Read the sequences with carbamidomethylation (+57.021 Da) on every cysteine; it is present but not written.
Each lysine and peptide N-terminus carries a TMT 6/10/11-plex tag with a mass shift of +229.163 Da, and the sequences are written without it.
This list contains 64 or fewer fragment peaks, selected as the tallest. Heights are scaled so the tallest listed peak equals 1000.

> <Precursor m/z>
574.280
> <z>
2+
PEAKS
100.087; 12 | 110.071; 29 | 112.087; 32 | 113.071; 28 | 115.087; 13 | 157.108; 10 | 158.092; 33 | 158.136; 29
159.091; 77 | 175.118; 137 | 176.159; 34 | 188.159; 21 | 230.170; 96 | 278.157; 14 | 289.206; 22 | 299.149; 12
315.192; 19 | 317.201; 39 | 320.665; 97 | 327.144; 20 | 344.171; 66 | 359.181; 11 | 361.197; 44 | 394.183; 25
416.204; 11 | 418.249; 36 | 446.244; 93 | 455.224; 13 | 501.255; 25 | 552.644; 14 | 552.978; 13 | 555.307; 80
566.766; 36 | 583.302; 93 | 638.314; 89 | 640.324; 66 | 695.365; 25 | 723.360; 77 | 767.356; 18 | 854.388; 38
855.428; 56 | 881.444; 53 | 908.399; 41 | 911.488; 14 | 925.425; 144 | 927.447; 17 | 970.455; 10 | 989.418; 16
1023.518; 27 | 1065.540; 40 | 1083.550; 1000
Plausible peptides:
* SEHGM(+15.99)WR (99%)
PTMs: oxidation on M5
Cleavages seen: 6 of 6
Organism: Nematostella vectensis
Neutral mass: 1146.545 Da
Order not fixed by the main ion series: none
Explained peaks: 175.12 y1, 320.67 b4++, 230.17 cleaved tag, 446.24 b2, 583.30 b3, 638.31 y5-CH4SO, 555.31 a3, 159.09 imm. W, 723.36 b5-CH4SO, 344.17 y2-NH3, 640.32 b4, 361.20 y2, 317.20 b1, 418.25 a2, 158.09 y1-NH3, 112.09 imm. R-NH3, 110.07 imm. H, 501.26 y4-CH4SO, 394.18 b5++, 289.21 a1, 767.36 y6-CH4SO, 157.11 y1-H2O

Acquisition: Organism(s): Nematostella vectensis. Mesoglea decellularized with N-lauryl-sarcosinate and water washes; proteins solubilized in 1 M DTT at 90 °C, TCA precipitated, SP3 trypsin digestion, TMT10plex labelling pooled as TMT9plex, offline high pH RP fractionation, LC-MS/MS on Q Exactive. The peptides come from proteins digested with trypsin. Instrument | Q Exactive.